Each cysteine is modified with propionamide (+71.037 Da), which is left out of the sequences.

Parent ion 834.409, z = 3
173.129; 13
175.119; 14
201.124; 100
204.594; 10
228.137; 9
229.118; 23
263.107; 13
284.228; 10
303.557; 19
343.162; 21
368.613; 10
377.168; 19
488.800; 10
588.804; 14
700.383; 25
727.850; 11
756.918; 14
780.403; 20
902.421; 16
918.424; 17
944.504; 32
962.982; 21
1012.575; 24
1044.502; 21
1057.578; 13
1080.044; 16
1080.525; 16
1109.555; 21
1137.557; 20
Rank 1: DINAYN[Ammonia-loss]GEEPTEKLPFPIIDDK (confidence 0.35); else anything else (confidence 0.65)
Precursor neutral mass: 2500.205 Da
Marked peaks:
377.168  y3 +DDK
700.383  y6 +PII
944.504  y8 +PF
1057.578  y9 +L
756.918  y13(2+)
962.982  y17(2+)
1044.502  y18(2+) +Y
1080.044  y19(2+) +A
229.118  b2 +DI
343.162  b3 +N
201.124  a2

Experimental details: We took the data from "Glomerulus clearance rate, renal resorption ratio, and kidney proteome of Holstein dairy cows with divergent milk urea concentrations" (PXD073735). Sample origin: Bos taurus. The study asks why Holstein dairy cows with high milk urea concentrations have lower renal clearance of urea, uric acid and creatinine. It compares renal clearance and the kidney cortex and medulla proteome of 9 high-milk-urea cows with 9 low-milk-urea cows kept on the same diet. Conditions of this sample: strain: German Holstein; material: kidney cortex and medulla; medium: total mixed ration, 15% crude protein. Digest: trypsin. The data come from Q Exactive HF.